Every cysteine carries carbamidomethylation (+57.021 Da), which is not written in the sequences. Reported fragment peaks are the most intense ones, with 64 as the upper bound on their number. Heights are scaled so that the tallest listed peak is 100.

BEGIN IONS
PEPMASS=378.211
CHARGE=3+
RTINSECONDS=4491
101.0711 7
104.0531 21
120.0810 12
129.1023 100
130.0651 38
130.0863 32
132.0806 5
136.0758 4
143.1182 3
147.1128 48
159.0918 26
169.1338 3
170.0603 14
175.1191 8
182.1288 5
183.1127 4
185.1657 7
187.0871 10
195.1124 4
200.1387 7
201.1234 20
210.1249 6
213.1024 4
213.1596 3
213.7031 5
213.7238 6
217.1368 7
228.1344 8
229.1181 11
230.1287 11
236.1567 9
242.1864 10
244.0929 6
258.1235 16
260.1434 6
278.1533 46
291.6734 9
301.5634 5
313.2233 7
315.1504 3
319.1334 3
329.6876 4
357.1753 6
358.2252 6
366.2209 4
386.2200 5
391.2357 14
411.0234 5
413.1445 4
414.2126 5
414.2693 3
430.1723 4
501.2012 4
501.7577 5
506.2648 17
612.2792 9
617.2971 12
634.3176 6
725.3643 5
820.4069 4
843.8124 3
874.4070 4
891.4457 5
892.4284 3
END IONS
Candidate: LKAWQDIMK, probability 0.99
Modified residues: none
Intensity explained: 56%
Cleavages seen: 7 of 8
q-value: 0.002
Protein match: Large ribosomal subunit protein uL4 C-terminal domain-containing protein (DPMN_106586, A0A9D4QJX5)
Position in protein: 172-180
Observed mass: 1131.611 Da
Ion assignments:
  129.1023 y1-H2O
  147.1128 y1
  278.1533 y2
  130.0863 y1-NH3
  159.0918 Imm-W
  104.0531 Imm-M
  506.2648 y4
  391.2357 y3
  617.2971 y5-NH3
  242.1864 b2
  101.0711 Imm-Q
  313.2233 b3
  357.1753 int QDI
  260.1434 y2-H2O
  634.3176 y5
  386.2200 int KAW
  501.7577 y8-NH3++
  725.3643 b6-NH3
  891.4457 y7
  430.1723 int WQD
  874.4070 y7-NH3
  820.4069 y6

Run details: Species of origin: Dreissena rostriformis bugensis. Sample details: material: digestive gland. Cleavage enzyme: trypsin. The instrument in this experiment was Q Exactive HF-X.